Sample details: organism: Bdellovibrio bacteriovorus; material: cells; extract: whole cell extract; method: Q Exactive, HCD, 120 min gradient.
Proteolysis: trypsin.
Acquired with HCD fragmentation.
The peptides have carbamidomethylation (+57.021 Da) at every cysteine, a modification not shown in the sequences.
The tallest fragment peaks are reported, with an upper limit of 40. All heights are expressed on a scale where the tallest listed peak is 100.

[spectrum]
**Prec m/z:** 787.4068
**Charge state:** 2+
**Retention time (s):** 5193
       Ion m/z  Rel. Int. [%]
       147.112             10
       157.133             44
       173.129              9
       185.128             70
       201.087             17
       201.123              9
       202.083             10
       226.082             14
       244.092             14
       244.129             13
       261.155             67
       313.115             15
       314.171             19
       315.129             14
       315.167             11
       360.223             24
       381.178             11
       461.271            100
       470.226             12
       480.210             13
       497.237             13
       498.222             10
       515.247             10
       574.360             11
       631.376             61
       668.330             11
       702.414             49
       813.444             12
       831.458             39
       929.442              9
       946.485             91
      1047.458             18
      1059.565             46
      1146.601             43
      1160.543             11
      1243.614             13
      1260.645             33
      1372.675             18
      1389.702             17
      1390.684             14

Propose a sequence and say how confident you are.
  LAENSLDEAGITVNK (near certain)

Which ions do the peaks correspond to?
* 147.11 = y1
* 157.13 = a2
* 173.13 = internal SL-CO
* 185.13 = b2
* 201.09 = internal AE
* 201.12 = internal SL
* 202.08 = internal NS
* 226.08 = internal EN-H2O
* 244.09 = internal EN
* 244.13 = y2-NH3
* 261.16 = y2
* 314.17 = b3
* 315.13 = internal AEN
* 315.17 = internal NSL
* 360.22 = y3
* 461.27 = y4
* 497.24 = b5-H2O
* 498.22 = b5-NH3
* 515.25 = b5
* 574.36 = y5
* 631.38 = y6
* 702.41 = y7
* 813.44 = y8-H2O
* 831.46 = y8
* 946.49 = y9
* 1059.57 = y10
* 1146.60 = y11
* 1243.61 = y12-NH3
* 1260.65 = y12

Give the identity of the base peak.
Peak at m/z 461.271, assigned y4: the last 4 residues (TVNK), charge 1+.

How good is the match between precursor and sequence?
Calc. m/z 787.4070, error -0.3 ppm.